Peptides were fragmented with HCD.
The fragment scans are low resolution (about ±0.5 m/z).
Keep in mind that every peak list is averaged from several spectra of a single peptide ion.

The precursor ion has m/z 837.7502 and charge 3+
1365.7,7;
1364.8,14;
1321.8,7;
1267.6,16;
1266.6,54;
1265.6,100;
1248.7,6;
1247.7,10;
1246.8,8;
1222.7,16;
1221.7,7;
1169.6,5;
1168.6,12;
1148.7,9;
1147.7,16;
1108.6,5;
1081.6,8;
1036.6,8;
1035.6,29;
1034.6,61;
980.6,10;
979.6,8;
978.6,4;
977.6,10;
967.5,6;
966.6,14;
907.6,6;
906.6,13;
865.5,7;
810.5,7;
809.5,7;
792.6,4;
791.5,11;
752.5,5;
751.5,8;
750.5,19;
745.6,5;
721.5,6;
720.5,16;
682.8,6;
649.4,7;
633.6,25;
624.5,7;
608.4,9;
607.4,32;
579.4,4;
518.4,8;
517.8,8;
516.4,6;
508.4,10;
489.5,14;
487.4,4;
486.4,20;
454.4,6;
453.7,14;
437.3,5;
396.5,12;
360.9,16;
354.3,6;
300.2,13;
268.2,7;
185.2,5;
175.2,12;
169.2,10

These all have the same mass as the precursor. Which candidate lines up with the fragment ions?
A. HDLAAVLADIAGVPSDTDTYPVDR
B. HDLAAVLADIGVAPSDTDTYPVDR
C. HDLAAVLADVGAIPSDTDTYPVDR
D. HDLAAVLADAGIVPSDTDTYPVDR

Choice D, HDLAAVLADAGIVPSDTDTYPVDR. Matched b and y ions per candidate: 23 for A, 20 for B, 20 for C and 27 for D.

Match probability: 0.99
Fragment assignments: 1265.6 y11, 1034.6 b11, 1266.6 y11 isotope, 607.4 b6, 1035.6 b11 isotope, 633.6 y11²⁺, 486.4 y4, 750.5 y6, 360.9 b7²⁺, 1147.7 b12, 720.5 b7, 966.6 y8, 489.5 b10²⁺, 1364.8 y12, 906.6 b9, 396.5 b8²⁺, 175.2 y1, 1168.6 y10, 791.5 b8, 1247.7 y11-H2O, 508.4 b5, 977.6 b10, 1148.7 b12 isotope, 608.4 b6 isotope, 517.8 b11²⁺, 1246.8 b13, 1081.6 y9, 751.5 y6 isotope, 1365.7 y12 isotope, 865.5 y7, 649.4 y5, 682.8 y12²⁺, 721.5 b7 isotope, 907.6 b9 isotope, 967.5 y8 isotope, 1169.6 y10 isotope, 437.3 b4, 579.4 a6, 792.6 b8 isotope, 978.6 b10 isotope, 487.4 y4 isotope